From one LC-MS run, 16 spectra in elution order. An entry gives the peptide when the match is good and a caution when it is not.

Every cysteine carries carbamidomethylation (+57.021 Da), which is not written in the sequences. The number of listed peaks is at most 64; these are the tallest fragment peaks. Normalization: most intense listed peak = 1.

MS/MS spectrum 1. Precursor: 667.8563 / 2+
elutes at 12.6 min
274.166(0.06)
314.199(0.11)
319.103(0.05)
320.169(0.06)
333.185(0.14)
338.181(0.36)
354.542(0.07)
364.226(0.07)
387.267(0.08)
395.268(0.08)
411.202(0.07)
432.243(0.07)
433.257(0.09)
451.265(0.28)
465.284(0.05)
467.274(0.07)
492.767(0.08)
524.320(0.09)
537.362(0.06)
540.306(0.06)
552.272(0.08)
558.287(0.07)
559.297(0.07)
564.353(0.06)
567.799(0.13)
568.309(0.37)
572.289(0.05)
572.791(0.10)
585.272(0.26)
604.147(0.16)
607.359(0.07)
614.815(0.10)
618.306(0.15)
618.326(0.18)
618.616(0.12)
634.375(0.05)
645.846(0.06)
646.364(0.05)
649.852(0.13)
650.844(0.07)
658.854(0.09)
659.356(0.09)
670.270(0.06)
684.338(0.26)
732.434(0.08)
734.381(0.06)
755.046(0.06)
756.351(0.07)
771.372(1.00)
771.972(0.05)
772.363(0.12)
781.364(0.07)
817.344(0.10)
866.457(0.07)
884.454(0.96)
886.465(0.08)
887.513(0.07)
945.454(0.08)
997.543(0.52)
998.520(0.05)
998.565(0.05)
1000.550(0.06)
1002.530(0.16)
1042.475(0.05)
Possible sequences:
- VTHILSVHDSAR, near certain, 99%
Calculated monoisotopic mass: 1333.7102 Da
Organism: Homo sapiens
Assigned peaks: {"333.185": "y3", "585.272": "y5", "684.338": "y6", "771.372": "y7", "884.454": "y8", "997.543": "y9", "567.799": "y10(2+)", "618.326": "y11(2+)", "338.181": "b3", "451.265": "b4", "564.353": "b5", "887.513": "b8", "1002.530": "b9", "866.457": "y8-H2O", "559.297": "y10-NH3(2+)", "320.169": "b3-H2O", "433.257": "b4-H2O", "732.434": "b7-H2O", "492.767": "b9-H2O(2+)", "658.854": "parent-H2O(2+)", "659.356": "parent-NH3(2+)"}

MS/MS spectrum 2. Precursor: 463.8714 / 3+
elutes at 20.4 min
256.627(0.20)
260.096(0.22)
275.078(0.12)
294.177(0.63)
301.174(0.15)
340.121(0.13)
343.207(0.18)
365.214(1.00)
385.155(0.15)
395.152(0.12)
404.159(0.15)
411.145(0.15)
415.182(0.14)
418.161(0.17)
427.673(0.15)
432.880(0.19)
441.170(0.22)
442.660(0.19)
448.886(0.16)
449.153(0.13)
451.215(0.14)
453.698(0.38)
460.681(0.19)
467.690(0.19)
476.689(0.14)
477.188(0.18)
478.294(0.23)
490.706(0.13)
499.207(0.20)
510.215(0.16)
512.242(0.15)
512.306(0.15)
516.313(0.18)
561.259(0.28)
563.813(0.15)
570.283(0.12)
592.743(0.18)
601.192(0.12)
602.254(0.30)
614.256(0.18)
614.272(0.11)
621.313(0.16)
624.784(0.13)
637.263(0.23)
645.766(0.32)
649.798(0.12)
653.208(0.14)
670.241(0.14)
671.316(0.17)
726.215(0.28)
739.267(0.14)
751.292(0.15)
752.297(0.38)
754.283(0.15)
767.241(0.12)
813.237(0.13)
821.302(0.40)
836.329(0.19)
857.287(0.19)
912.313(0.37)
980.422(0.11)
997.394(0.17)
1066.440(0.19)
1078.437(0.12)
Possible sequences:
- VSHSED(-h2o)DCLAFK, long shot, 30%
- VSHS(-h2o)EDDCLAFK, long shot, 25%
- VSHSE(-h2o)DDCLAFK, long shot, 15%
- VSHSEDD(-h2o)CLAFK, long shot, 15%
Organism: Homo sapiens
Assigned peaks (best match): {"294.177": "y2", "365.214": "y3", "478.294": "y4", "1066.440": "y9", "602.254": "y10(2+)", "645.766": "y11(2+)", "637.263": "b6", "912.313": "b8", "621.313": "y5-NH3", "1078.437": "b10-H2O", "441.170": "int SHSE"}

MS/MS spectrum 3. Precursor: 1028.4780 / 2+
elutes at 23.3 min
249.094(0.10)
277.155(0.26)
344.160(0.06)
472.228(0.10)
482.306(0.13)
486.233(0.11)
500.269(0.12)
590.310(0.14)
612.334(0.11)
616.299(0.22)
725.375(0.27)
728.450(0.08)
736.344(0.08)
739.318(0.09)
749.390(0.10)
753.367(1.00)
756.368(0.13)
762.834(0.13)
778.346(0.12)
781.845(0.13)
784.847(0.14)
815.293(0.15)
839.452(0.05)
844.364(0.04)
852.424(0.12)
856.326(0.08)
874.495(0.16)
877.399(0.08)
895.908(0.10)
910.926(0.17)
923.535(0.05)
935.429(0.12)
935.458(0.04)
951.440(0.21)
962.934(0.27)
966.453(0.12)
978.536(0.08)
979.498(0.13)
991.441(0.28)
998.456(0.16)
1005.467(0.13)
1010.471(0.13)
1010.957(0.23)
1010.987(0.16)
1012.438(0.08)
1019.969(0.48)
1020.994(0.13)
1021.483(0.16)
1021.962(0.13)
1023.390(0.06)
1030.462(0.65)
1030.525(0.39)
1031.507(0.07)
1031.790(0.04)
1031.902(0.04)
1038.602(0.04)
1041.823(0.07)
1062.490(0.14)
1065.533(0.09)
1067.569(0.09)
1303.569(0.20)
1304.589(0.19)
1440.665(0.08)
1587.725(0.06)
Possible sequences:
- LVSGMQHPGSAGGVYETTQH, very likely, 85%
Calculated monoisotopic mass: 2054.9480 Da
Organism: Homo sapiens
Termini: one end was not made by the enzyme
Assigned peaks: {"486.233": "y4", "778.346": "y6", "877.399": "y7", "991.441": "y9", "1062.490": "y10", "1303.569": "y13", "1440.665": "y14", "784.847": "y15(2+)", "753.367": "b7", "1065.533": "b11", "962.934": "y19-H2O(2+)", "736.344": "b7-NH3", "725.375": "a7", "1019.969": "parent-NH3(2+)"}

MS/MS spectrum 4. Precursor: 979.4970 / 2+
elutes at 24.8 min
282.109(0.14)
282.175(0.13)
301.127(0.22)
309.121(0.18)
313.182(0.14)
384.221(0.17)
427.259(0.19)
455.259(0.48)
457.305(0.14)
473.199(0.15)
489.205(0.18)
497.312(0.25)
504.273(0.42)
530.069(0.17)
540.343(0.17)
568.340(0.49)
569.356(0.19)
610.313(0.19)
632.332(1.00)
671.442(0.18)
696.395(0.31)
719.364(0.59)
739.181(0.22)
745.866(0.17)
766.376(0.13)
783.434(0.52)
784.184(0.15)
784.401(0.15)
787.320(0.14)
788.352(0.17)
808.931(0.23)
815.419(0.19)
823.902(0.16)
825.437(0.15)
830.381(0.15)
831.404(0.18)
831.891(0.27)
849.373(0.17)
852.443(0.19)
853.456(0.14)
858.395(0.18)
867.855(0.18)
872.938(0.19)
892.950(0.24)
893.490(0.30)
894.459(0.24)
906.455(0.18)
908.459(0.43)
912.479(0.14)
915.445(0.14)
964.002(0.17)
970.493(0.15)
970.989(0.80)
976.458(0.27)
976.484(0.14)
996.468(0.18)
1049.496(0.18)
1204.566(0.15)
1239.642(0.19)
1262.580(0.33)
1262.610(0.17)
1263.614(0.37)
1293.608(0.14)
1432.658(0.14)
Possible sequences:
- AAAQLLQSQAQQ(deam)SGAQQTK, toss-up, 40%
- AAAQLLQSQAQ(deam)QSGAQQTK, long shot, 35%
- AAAQLLQSQ(deam)AQQSGAQQTK, long shot, 25%
Organism: Homo sapiens
Assigned peaks (best match): {"504.273": "y4", "632.332": "y6", "719.364": "y7", "976.458": "y9", "1262.610": "y12", "872.938": "y16(2+)", "908.459": "y17(2+)", "455.259": "b5", "568.340": "b6", "696.395": "b7", "783.434": "b8", "1239.642": "b12", "830.381": "y8-H2O", "893.490": "b9-H2O", "894.459": "b9-NH3", "540.343": "a6", "970.493": "parent-H2O(2+)", "970.989": "parent-NH3(2+)", "384.221": "int AAQL"}

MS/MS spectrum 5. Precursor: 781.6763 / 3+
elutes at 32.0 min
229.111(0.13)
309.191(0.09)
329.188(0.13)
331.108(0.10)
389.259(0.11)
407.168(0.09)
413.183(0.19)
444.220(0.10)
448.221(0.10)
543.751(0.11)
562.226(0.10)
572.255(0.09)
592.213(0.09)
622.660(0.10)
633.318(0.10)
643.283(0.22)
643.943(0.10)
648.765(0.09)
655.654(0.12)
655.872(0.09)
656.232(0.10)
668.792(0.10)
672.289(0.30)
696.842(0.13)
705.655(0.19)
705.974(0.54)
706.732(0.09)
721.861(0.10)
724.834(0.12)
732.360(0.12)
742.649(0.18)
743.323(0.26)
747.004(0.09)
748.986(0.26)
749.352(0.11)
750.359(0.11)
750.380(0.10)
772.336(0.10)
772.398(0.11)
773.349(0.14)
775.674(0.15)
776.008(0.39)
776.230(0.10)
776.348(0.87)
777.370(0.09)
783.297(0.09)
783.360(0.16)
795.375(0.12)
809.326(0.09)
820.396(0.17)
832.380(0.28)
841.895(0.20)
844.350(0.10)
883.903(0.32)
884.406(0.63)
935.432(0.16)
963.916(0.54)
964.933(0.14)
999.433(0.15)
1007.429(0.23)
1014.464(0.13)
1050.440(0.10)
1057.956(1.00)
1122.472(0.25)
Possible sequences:
- VETSCSQCGAHLGHIFDDGPR, very likely, 90%
Calculated monoisotopic mass: 2342.0168 Da
Organism: Homo sapiens
Assigned peaks: {"329.188": "y3", "444.220": "y4", "776.348": "y14(2+)", "883.903": "y16(2+)", "963.916": "y17(2+)", "1007.429": "y18(2+)", "1057.956": "y19(2+)", "1122.472": "y20(2+)", "775.674": "parent-H2O(3+)", "776.008": "parent-NH3(3+)", "884.406": "y16(2+) M+1"}

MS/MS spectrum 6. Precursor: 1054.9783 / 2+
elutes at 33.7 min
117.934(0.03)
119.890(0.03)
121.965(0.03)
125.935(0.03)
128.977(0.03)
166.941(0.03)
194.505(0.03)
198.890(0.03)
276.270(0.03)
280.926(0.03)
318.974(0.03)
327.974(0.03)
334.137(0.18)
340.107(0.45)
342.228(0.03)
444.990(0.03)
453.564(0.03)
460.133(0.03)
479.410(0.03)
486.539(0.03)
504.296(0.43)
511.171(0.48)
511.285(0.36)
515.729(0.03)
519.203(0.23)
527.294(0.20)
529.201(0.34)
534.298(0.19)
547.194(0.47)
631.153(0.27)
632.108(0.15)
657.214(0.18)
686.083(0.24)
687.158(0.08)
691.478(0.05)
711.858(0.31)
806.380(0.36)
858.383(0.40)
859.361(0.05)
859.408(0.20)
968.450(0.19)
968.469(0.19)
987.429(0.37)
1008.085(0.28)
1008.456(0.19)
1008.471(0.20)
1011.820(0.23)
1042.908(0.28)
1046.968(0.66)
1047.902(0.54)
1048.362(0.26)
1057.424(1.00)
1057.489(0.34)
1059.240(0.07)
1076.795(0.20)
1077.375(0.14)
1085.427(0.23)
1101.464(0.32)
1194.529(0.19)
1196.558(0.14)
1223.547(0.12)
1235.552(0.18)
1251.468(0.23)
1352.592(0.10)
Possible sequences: none found

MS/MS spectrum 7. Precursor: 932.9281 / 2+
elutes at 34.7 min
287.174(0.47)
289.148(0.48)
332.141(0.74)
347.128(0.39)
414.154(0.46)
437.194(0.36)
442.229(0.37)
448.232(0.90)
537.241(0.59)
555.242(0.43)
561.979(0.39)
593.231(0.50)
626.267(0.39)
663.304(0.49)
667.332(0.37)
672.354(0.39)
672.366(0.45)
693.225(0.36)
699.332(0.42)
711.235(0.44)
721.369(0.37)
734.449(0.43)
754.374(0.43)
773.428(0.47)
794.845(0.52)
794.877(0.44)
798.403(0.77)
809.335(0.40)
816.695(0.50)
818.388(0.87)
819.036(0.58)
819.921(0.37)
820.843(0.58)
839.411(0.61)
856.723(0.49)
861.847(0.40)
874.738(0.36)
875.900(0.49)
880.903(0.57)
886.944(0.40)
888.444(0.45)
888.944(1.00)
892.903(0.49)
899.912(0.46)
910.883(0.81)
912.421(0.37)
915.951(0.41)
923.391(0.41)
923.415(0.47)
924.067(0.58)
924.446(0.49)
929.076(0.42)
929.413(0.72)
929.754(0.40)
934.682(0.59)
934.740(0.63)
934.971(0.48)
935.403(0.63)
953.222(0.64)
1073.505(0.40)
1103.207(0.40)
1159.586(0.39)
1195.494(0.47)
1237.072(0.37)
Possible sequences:
- NDPSVSVDYN(deam)TTEPAVR, toss-up, 50%
Assigned peaks: {"672.366": "y6", "773.428": "y7", "888.444": "y8", "818.388": "y15(2+)", "875.900": "y16(2+)", "414.154": "b4", "699.332": "b7"}

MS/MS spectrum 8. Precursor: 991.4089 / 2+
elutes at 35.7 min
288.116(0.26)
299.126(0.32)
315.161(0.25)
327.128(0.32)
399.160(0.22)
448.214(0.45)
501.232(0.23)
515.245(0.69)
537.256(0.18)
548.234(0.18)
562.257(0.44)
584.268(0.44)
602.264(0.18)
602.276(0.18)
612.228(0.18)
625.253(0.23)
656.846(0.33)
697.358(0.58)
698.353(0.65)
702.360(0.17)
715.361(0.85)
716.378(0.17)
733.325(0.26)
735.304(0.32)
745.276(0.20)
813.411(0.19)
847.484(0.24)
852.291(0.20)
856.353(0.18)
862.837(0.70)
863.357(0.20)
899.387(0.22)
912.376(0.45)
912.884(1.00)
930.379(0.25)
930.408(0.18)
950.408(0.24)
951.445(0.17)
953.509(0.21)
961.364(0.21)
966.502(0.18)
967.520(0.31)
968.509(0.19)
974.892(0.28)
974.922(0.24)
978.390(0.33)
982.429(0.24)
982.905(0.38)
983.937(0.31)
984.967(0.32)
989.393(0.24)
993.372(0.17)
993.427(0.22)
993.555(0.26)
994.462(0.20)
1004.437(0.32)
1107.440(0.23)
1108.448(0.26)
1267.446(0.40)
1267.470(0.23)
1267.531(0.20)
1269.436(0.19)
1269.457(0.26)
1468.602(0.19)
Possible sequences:
- SAVGEASICEDDWNSGER, near certain, 99%
Calculated monoisotopic mass: 1980.8119 Da
Organism: Homo sapiens
Termini: one end was not made by the enzyme
Assigned peaks: {"448.214": "y4", "562.257": "y5", "863.357": "y7", "978.390": "y8", "1107.440": "y9", "1267.470": "y10", "862.837": "y15(2+)", "912.376": "y16(2+)", "315.161": "b4", "515.245": "b6", "602.276": "b7", "715.361": "b8", "1004.437": "b10", "961.364": "y8-NH3", "584.268": "b7-H2O", "697.358": "b8-H2O", "982.905": "parent-NH3(2+)", "288.116": "int EAS", "1108.448": "y9 M+1"}

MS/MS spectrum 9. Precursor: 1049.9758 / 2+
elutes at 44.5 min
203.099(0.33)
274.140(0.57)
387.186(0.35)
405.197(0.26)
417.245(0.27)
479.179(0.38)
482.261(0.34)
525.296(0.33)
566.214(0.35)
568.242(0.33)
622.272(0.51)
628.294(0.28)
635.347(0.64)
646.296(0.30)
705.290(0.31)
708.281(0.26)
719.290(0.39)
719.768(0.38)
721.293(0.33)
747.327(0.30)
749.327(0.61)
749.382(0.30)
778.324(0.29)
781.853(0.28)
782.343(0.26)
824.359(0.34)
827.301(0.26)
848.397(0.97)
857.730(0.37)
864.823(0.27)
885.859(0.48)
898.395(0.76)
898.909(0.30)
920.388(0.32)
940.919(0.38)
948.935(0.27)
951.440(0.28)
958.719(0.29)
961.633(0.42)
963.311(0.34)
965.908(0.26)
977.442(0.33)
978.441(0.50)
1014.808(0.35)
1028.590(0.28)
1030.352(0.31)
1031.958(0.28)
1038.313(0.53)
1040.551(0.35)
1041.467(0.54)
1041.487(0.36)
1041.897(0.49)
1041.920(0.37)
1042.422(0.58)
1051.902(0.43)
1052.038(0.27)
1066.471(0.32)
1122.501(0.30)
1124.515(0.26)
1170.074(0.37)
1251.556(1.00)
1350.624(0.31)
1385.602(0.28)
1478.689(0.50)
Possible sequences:
- TTTTN(deam)TQVEGDDEAAFLER, very likely, 90%
Calculated monoisotopic mass: 2097.9338 Da
Organism: Homo sapiens
Assigned peaks: {"417.245": "y3", "635.347": "y5", "1122.501": "y10", "1251.556": "y11", "1350.624": "y12", "1478.689": "y13", "898.395": "y16(2+)", "948.935": "y17(2+)", "203.099": "b2", "405.197": "b4", "749.327": "b7", "848.397": "b8", "977.442": "b9", "781.853": "y14-NH3(2+)", "387.186": "b4-H2O", "1041.467": "parent-NH3(2+)"}

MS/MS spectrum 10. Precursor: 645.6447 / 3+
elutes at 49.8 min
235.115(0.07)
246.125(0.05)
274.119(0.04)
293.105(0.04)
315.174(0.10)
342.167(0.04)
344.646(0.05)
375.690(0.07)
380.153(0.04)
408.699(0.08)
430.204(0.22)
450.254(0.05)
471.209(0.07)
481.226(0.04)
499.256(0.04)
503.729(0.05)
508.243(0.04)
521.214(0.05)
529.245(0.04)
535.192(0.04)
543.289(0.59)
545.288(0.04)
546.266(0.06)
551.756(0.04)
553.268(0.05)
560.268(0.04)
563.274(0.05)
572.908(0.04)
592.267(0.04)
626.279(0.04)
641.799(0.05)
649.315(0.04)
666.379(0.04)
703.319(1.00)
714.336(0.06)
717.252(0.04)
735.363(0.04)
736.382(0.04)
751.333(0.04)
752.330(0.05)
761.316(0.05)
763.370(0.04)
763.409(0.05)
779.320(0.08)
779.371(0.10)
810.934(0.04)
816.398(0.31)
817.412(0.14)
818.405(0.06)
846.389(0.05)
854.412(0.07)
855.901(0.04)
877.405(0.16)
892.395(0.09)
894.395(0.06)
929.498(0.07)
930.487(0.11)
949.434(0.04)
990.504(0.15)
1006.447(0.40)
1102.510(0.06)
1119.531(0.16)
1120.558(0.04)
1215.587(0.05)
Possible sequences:
- NLNEKDYELLCLDGT(-h2o)R, likely, 75%
- NLNEKDYELLCLD(-h2o)GTR, long shot, 10%
Organism: Homo sapiens
Assigned peaks (best match): {"315.174": "y3", "430.204": "y4", "543.289": "y5", "703.319": "y6", "816.398": "y7", "408.699": "y7(2+)", "929.498": "y8", "854.412": "y14(2+)", "714.336": "b6", "877.405": "b7", "1006.447": "b8", "503.729": "b8(2+)", "1119.531": "b9", "560.268": "b9(2+)", "1102.510": "b9-NH3", "551.756": "b9-NH3(2+)", "1215.587": "b10-NH3"}

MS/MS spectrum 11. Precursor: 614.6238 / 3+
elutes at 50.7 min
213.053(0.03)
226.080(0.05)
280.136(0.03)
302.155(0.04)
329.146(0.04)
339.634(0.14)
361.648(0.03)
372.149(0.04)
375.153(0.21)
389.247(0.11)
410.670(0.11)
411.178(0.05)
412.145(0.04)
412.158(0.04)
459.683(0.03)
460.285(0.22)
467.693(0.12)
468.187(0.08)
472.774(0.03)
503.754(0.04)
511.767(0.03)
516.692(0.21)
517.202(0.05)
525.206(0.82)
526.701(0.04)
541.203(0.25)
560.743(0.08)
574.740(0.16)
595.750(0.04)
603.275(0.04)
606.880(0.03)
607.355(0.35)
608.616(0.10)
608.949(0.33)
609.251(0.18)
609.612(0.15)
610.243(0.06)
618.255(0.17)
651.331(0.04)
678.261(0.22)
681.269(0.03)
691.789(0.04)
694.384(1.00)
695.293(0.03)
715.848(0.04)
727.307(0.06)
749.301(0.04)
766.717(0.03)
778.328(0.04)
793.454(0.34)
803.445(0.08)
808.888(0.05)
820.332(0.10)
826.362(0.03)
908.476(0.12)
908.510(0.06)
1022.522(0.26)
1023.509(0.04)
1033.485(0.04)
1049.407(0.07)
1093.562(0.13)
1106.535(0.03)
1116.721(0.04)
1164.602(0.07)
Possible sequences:
- QD(-h2o)WEHAANDVSFATIR, very likely, 85%
Calculated monoisotopic mass: 1840.8493 Da
Organism: Homo sapiens
Assigned peaks: {"389.247": "y3", "460.285": "y4", "607.355": "y5", "694.384": "y6", "793.454": "y7", "908.476": "y8", "1022.522": "y9", "511.767": "y9(2+)", "1093.562": "y10", "1164.602": "y11", "651.331": "y12(2+)", "715.848": "y13(2+)", "808.888": "y14(2+)", "226.080": "b2", "412.158": "b3", "541.203": "b4", "678.261": "b5", "339.634": "b5(2+)", "749.301": "b6", "375.153": "b6(2+)", "820.332": "b7", "410.670": "b7(2+)", "467.693": "b8(2+)", "1049.407": "b9", "525.206": "b9(2+)", "574.740": "b10(2+)", "618.255": "b11(2+)", "691.789": "b12(2+)", "727.307": "b13(2+)", "516.692": "b9-NH3(2+)", "609.251": "b11-H2O(2+)", "608.616": "parent-H2O(3+)", "608.949": "parent-NH3(3+)", "329.146": "int NDV", "372.149": "int AAND"}

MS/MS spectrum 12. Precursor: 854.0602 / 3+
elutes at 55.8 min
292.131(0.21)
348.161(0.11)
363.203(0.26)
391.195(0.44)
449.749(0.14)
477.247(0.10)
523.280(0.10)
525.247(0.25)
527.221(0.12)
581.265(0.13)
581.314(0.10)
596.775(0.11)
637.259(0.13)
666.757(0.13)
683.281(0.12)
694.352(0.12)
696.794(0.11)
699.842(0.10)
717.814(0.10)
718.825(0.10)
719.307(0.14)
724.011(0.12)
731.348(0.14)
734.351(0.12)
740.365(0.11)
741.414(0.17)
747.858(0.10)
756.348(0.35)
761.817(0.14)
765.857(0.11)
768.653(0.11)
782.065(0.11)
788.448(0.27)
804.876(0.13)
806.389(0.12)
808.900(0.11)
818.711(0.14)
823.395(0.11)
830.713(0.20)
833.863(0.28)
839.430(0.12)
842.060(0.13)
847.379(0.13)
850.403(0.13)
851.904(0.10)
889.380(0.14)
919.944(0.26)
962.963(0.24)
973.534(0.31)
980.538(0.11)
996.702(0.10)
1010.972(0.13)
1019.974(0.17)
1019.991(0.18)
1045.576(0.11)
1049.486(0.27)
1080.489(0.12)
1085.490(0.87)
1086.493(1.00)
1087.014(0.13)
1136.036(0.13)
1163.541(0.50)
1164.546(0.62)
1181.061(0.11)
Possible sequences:
- AYGVMDSGYRPNLSPEEAYDLGR, very likely, 90%
Calculated monoisotopic mass: 2559.1700 Da
Organism: Homo sapiens
Termini: one end was not made by the enzyme
Assigned peaks: {"694.352": "y6", "823.395": "y7", "1049.486": "y9", "525.247": "y9(2+)", "808.900": "y14(2+)", "1019.974": "y18(2+)", "1085.490": "y19(2+)", "1163.541": "y21(2+)", "292.131": "b3", "391.195": "b4", "637.259": "b6", "756.348": "b14(2+)", "804.876": "b15(2+)", "1010.972": "y18-H2O(2+)", "363.203": "a4"}

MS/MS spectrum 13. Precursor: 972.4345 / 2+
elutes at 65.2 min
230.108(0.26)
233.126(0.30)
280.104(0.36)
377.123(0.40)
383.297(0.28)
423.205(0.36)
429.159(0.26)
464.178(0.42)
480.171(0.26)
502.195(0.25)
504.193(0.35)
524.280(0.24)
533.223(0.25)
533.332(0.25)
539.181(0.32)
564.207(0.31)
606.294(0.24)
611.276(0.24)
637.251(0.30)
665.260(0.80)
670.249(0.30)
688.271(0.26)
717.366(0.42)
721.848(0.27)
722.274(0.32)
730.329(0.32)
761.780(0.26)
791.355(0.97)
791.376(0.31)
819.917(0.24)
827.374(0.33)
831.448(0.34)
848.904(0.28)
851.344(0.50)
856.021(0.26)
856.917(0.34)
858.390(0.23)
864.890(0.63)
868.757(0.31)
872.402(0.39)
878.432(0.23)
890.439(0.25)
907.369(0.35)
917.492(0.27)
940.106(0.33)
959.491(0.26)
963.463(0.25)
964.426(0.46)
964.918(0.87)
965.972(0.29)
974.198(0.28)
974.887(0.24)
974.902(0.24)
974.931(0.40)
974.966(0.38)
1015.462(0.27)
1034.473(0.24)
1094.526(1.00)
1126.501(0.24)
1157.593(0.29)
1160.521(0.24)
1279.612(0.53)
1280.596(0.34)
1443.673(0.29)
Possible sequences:
- EAWDYGQGFVNEEMIR, near certain, 98%
Calculated monoisotopic mass: 1942.8520 Da
Organism: Homo sapiens
Termini: one end was not made by the enzyme
Assigned peaks: {"791.376": "y6", "890.439": "y7", "1094.526": "y9", "1279.612": "y11", "721.848": "y12(2+)", "872.402": "y14(2+)", "502.195": "b4", "665.260": "b5", "722.274": "b6", "907.369": "b8", "464.178": "int DYGQ"}

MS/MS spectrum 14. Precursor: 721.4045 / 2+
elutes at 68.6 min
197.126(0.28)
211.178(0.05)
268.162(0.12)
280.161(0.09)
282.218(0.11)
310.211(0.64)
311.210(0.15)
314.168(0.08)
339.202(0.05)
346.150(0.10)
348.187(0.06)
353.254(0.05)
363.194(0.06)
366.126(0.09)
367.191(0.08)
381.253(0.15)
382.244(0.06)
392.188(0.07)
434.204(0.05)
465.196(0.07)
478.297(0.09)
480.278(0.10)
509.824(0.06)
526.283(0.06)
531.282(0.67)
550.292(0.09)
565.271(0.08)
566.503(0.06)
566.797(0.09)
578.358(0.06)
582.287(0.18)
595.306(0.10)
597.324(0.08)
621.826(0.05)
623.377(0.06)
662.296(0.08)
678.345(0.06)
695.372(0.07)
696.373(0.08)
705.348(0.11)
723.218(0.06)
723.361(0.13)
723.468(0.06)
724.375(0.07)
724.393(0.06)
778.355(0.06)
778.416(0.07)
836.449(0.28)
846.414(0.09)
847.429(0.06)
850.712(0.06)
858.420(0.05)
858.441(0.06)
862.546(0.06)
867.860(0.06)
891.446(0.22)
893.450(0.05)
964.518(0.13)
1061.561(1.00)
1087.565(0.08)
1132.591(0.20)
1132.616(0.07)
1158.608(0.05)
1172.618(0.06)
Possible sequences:
- (+26)-LGLAPQIQDLYGK, very likely, 90%
Calculated monoisotopic mass: 1440.7977 Da
Organism: Homo sapiens
Assigned peaks: {"367.191": "y3", "480.278": "y4", "595.306": "y5", "723.361": "y6", "836.449": "y7", "964.518": "y8", "1061.561": "y9", "531.282": "y9(2+)", "1132.591": "y10", "566.797": "y10(2+)", "197.126": "b2", "310.211": "b3", "381.253": "b4", "478.297": "b5", "705.348": "y6-H2O", "282.218": "a3", "353.254": "a4", "339.202": "int PQI", "582.287": "int PQIQD", "695.372": "int PQIQDL"}

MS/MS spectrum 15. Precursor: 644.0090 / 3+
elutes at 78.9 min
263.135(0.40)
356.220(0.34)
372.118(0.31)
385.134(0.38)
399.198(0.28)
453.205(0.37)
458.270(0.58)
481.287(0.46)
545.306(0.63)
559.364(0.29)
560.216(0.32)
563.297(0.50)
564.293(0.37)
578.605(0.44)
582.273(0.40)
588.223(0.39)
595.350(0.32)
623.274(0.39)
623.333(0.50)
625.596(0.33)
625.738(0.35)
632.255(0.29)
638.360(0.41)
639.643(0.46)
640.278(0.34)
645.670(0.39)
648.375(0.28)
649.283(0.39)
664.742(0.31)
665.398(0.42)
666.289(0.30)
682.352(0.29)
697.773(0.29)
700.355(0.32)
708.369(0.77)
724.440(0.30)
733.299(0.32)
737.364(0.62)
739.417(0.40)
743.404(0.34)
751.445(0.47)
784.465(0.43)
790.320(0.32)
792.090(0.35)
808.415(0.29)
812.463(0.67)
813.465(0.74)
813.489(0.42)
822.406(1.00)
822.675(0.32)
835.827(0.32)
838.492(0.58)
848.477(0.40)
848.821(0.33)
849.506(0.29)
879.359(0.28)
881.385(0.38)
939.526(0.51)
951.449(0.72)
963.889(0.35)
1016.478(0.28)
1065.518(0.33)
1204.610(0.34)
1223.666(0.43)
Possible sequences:
- LPN(deam)GLVIASLENYSPVSR, likely, 80%
Assigned peaks: {"458.270": "y4", "545.306": "y5", "708.369": "y6", "822.406": "y7", "951.449": "y8", "595.350": "b6", "1204.610": "y11-H2O", "848.477": "b9-H2O"}

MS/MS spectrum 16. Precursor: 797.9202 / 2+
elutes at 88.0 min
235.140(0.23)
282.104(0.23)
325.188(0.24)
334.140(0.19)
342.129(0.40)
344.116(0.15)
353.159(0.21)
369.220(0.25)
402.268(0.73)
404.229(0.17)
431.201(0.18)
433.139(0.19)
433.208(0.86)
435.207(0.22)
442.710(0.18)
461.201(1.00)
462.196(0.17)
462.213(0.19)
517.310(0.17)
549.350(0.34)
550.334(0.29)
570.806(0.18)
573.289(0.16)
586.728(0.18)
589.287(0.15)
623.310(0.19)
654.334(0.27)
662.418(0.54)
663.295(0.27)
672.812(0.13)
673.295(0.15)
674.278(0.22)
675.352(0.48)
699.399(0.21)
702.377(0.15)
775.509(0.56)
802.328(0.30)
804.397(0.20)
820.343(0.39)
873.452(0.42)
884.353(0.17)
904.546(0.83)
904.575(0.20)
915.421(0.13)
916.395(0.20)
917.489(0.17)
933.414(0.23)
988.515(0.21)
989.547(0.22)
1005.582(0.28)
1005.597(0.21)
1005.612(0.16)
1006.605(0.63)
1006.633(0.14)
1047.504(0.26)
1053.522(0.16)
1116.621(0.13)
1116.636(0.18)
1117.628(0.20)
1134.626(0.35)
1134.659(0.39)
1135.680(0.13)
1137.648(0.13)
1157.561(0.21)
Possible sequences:
- (pyro)-ESYVETELIFALAK, likely, 70%
Assigned peaks: {"402.268": "y4", "549.350": "y5", "662.418": "y6", "775.509": "y7", "904.546": "y8", "1005.597": "y9", "1134.626": "y10", "461.201": "b4", "820.343": "b7", "933.414": "b8", "1116.636": "y10-H2O", "1117.628": "y10-NH3", "673.295": "b6-H2O", "802.328": "b7-H2O", "915.421": "b8-H2O", "334.140": "a3", "433.208": "a4"}

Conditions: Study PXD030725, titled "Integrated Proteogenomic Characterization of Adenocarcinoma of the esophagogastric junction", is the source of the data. Sample species: Homo sapiens. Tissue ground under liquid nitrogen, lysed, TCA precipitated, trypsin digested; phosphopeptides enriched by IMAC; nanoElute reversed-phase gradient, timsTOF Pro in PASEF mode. Proteolysis: trypsin.